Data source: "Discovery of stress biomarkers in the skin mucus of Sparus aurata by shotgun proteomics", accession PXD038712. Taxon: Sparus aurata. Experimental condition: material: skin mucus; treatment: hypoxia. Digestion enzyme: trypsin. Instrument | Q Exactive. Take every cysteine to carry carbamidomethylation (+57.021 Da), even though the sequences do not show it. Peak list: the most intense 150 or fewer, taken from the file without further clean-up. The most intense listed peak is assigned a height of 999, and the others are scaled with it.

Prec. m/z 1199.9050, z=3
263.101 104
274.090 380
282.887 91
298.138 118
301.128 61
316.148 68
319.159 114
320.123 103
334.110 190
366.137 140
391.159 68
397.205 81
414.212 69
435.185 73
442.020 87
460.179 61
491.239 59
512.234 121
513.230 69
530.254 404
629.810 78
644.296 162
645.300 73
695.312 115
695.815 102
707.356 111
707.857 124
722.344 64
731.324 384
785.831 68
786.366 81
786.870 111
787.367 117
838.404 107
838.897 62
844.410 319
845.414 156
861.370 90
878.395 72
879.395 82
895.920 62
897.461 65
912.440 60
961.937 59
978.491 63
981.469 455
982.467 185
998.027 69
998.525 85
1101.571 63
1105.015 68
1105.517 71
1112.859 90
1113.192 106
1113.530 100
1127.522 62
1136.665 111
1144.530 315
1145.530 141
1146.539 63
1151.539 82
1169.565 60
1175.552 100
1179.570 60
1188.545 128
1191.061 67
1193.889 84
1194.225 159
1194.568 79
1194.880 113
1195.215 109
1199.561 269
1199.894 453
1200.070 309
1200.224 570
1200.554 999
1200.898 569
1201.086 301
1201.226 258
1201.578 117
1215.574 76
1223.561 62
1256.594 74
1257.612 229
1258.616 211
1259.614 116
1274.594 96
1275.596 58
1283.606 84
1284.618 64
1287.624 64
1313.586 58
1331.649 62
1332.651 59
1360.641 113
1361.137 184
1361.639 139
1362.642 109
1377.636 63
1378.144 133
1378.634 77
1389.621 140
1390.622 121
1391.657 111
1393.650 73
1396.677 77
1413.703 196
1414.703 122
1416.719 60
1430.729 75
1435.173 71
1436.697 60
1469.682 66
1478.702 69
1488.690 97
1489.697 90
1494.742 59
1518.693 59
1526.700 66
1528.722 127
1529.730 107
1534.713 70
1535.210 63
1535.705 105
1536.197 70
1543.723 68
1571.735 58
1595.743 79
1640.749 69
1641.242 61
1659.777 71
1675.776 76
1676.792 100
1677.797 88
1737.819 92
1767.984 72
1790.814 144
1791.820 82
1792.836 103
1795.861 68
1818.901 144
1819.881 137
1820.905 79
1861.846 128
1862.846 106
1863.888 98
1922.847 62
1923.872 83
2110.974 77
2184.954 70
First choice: FDGASNGTKPEAVDVTFADFDGVLYHISNPNGDK, fairly high
Mods: none; Formula: C159H233N41O55; Calculated monoisotopic mass: 3596.6696 Da; Precursor error: +6.6 ppm; Share of listed intensity explained: 64%; Cleavages seen: 20 of 33; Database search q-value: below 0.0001; Protein match: Arp2/3 complex 34 kDa subunit (ARPC2, A0A671WW86); Protein positions: 19-52; Neutral mass: 3596.693 Da
Ion assignments:
263.101 b2
298.138 int(PEA)
301.128 int(YH)
316.148 int(DVT)
319.159 y3
320.123 b3
391.159 b4
397.205 int(PEAV)
414.212 int(LYH)
435.185 int(TFAD)
460.179 b5-H2O
491.239 y9++
512.234 int(PEAVD)
513.230 y5-NH3
530.254 y5
644.296 y6
645.300 y6 M+1
695.312 b14++
695.815 b14++ M+1
707.356 y13++
707.857 y13++ M+1
731.324 y7
786.366 b16-H2O++
786.870 b16-H2O++ M+1
787.367 b16-H2O++ M+2
838.404 y15++
844.410 y8
845.414 y8 M+1
861.370 b9-NH3
878.395 b9
895.920 y16++
961.937 b19++
981.469 y9
982.467 y9 M+1
1105.015 y20++
1105.517 y20++ M+1
1144.530 y10
1145.530 y10 M+1
1146.539 y10 M+2
1193.889 precursor-H2O+++
1194.225 precursor-H2O+++ M+1
1194.568 precursor-H2O+++ M+2
1199.894 precursor+++
1200.224 precursor+++ M+1
1200.554 precursor+++ M+2
1200.898 precursor+++ M+3
1256.594 b13-H2O
1257.612 y11
1258.616 y11 M+1
1259.614 y11 M+2
1274.594 b13
1275.596 b13 M+1
1360.641 y25++
1361.137 y25++ M+1
1361.639 y25++ M+2
1377.636 b26++
1378.144 b26++ M+1
1389.621 b14
1390.622 b14 M+1
1396.677 y13-NH3
1413.703 y13
1414.703 y13 M+1
1488.690 b15
1489.697 b15 M+1
1528.722 y14
1529.730 y14 M+1
1534.713 b29++
1535.210 b29++ M+1
1535.705 b29++ M+2
1536.197 b29++ M+3
1571.735 b16-H2O
1595.743 y30-NH3++
1659.777 b32-H2O++
1675.776 y15
1676.792 y15 M+1
1677.797 y15 M+2
1790.814 y16
1791.820 y16 M+1
1792.836 y16 M+2
1861.846 y17
1862.846 y17 M+1
1922.847 b19
2184.954 b21